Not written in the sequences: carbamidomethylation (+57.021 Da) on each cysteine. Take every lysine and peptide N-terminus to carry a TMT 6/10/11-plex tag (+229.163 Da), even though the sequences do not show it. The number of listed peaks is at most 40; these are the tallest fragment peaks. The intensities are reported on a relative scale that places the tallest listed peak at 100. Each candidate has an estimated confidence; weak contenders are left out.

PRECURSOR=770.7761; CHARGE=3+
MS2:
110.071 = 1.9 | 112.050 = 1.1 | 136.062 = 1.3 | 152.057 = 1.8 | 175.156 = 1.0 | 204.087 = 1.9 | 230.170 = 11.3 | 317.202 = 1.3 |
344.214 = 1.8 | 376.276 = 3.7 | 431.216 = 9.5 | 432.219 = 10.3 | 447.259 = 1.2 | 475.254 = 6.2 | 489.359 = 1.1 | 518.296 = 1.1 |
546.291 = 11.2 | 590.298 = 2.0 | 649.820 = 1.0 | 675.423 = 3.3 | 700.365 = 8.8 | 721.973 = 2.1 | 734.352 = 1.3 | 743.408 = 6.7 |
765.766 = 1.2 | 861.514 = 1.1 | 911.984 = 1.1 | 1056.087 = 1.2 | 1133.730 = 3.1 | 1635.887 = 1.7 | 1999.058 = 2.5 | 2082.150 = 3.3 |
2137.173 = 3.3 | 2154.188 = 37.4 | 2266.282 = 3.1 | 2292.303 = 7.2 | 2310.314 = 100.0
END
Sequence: SGSEGSTQTLTKGELK
Match confidence: probable, 90%
Modified residues: only the fixed ones
Chemical formula: C90[13C]12H175N22[15N]3O34
Calculated monoisotopic mass: 2309.3047 Da
Intensity explained: 50%
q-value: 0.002
From protein: Protein S100-P (S100P, P25815)
Protein positions: 19-34
Taxon: Homo sapiens
Measured neutral mass: 2309.306 Da
Residues the ladder does not order: G2-E4, G5-S6, T7-L10, T11-K12, G13-E14
Annotation: 2310.314 (precursor) | 230.170 (whole tag) | 376.276 (y1) | 675.423 (y4) | 1133.730 (y6) | 590.298 (b4) | 1635.887 (b12) | 734.352 (b6) | 317.202 (b1) | 489.359 (y2)

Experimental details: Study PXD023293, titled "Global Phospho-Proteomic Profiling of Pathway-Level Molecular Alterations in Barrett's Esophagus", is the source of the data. Taxonomy: Homo sapiens. Recorded for this sample: material: esophageal biopsy; multiplexed: Barrett's esophagus, paired adjacent normal and non-Barrett's control biopsies. Digestion was done with trypsin. Data were collected on Q Exactive HF-X. Processing: isotope clusters collapsed and converted to charge 1; other peaks left as measured.